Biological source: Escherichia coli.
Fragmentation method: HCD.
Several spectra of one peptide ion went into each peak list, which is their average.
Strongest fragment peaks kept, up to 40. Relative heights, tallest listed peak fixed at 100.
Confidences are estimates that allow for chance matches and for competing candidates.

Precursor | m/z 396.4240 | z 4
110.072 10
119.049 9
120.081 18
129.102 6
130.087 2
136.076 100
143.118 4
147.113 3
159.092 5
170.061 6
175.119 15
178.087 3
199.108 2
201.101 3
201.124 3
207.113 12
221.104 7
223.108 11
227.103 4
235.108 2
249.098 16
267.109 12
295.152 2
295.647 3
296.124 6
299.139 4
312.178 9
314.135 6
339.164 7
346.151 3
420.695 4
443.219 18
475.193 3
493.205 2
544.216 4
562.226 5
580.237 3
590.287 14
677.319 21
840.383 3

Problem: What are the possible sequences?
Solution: EHPESYYSFMHR [very high]

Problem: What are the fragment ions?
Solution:
* 136.076 = Imm-Y
* 677.319 = y5
* 120.081 = Imm-F
* 443.219 = y3
* 249.098 = b2-H2O
* 175.119 = y1
* 590.287 = y4
* 267.109 = b2
* 207.113 = internal-SF-CO
* 110.072 = Imm-H
* 312.178 = y2
* 339.164 = y5²⁺
* 314.135 = internal-PES
* 296.124 = internal-PES-H2O
* 562.226 = b5-H2O
* 227.103 = internal-PE
* 420.695 = y6²⁺
* 295.647 = y4²⁺
* 580.237 = b5
* 840.383 = y6
* 346.151 = b3-H2O
* 475.193 = b4-H2O
* 493.205 = b4
* 199.108 = internal-PE-CO
* 295.152 = y2-NH3
* 235.108 = internal-SF